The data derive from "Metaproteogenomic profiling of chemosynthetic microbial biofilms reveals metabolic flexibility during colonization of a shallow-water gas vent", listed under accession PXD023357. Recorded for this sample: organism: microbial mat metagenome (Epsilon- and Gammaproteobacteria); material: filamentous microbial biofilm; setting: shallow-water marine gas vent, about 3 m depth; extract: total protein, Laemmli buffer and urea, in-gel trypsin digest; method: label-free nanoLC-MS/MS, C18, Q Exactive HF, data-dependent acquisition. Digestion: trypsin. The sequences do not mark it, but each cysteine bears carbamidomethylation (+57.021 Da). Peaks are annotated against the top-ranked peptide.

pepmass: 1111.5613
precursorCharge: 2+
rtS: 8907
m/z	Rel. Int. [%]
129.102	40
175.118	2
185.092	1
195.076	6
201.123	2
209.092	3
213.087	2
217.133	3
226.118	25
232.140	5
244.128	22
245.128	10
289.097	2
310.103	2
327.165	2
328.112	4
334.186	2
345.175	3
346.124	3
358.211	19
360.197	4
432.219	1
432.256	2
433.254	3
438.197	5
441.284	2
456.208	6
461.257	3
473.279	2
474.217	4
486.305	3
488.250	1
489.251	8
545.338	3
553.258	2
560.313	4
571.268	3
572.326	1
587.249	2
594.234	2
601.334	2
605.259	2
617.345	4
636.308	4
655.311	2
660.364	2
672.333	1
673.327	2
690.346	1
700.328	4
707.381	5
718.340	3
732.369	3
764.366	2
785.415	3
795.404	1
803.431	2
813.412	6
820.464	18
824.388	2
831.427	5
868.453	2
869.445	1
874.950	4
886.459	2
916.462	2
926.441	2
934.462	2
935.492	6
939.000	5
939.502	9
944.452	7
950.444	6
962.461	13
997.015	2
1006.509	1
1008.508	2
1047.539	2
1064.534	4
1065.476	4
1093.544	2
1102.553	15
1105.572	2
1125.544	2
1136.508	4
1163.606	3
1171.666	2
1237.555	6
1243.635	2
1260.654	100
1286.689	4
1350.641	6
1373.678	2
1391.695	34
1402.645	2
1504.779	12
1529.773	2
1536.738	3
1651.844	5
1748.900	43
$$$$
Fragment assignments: y1+ = 175.118, y2+ = 232.140, y3+ = 360.197, y4+ = 473.279, y5+ = 560.313, y6+ = 707.381, y7+ = 820.464, y8+ = 935.492, y9+ = 1064.534, y10+ = 1163.606, y11+ = 1260.654, y12+ = 1391.695, y13+ = 1504.779, y14+ = 1651.844, y15+ = 1748.900, y15++ = 874.950, y16++ = 939.000, b3+ = 346.124, b4+ = 474.217, b5+ = 571.268, b6+ = 718.340, b7+ = 831.427, b8+ = 962.461, b12+ = 1402.645, y7-NH3+ = 803.431, y11-NH3+ = 1243.635, y12-H2O+ = 1373.678, b2-H2O+ = 213.087, b3-H2O+ = 328.112, b4-H2O+ = 456.208, b5-H2O+ = 553.258, b6-H2O+ = 700.328, b7-H2O+ = 813.412, b8-H2O+ = 944.452, a6+ = 690.346, a8+ = 934.462, precursor-H2O++ = 1102.553, int. SI = 201.123, int. PF-CO = 217.133, int. DK = 244.128, int. PF = 245.128, int. TDK-H2O = 327.165, int. TDK = 345.175, int. PFL = 358.211, int. KPFL = 486.305, int. DKPF = 488.250, int. PFLM = 489.251, y16++ iso1 = 939.502
Best candidate: ETDKPFLMPVEDIFSIQGR, confident
Modifications: none | Elemental formula: C100H156N24O31S | Calculated monoisotopic mass: 2221.1089 Da | Bonds covered: 16 of 18 | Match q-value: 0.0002 | Stretches of unproven order: E1-D3